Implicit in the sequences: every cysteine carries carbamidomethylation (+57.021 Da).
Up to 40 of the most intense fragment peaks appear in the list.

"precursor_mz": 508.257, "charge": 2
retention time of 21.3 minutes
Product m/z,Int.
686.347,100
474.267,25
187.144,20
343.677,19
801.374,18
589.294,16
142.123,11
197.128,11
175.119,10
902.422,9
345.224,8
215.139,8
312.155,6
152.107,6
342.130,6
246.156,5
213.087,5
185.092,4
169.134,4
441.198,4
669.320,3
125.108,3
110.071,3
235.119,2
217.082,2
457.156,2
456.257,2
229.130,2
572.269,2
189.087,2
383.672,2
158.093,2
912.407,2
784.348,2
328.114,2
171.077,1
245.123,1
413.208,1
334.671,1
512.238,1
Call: LTDPDEVAR (confidence 0.99)
Monoisotopic mass: 1014.4982 Da
Bond coverage: 8 of 8
Stretches of unproven order: none
Identified fragments: {"y6": 686.35, "y4": 474.27, "a2": 187.14, "y6++": 343.68, "y7": 801.37, "y5": 589.29, "b2-H2O": 197.13, "y1": 175.12, "y8": 902.42, "y3": 345.22, "b2": 215.14, "b3-H2O": 312.16, "internal-PDE": 342.13, "y2": 246.16, "internal-DP": 213.09, "internal-DP-CO": 185.09, "internal-PDEV": 441.20, "y6-NH3": 669.32, "internal-TD": 217.08, "internal-DPDE": 457.16, "y4-H2O": 456.26, "y2-NH3": 229.13, "y5-NH3": 572.27, "internal-TD-CO": 189.09, "y1-NH3": 158.09, "y7-NH3": 784.35, "internal-DPD": 328.11, "y6-H2O++": 334.67, "internal-PDEVA": 512.24}

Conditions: Recorded for this sample: run type: standard. Fragmentation by HCD. These are synthetic peptides, not a digest.